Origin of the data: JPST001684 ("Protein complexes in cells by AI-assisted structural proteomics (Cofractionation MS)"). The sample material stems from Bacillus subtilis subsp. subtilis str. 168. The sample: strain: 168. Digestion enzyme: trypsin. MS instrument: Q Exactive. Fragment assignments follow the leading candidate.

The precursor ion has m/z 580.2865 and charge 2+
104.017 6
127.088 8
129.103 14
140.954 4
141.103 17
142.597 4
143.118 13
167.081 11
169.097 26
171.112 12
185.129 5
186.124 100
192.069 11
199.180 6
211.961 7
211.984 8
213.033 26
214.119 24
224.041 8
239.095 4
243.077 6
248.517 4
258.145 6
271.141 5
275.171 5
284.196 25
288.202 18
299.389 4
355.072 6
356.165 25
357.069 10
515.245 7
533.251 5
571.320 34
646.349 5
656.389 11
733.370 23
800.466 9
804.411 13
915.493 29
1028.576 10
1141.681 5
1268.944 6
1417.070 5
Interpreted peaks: 275.171 = y2+, 533.251 = y4+, 646.349 = y5+, 733.370 = y6+, 804.411 = y7+, 243.077 = b2+, 356.165 = b3+, 129.103 = y1-H2O+, 258.145 = y2-NH3+, 515.245 = y4-H2O+
What it could be: {"[Gln->pyro-Glu]-QMLASIEEQK": "almost certain"}
PTMs: cyclisation to pyroglutamate on the N-terminus
Monoisotopic mass: 1158.5591 Da
Explained intensity: 18%
Bonds covered: 6 of 9
Protein: Glutamate synthase [NADPH] large chain (gltA, P39812)
Organism: Bacillus subtilis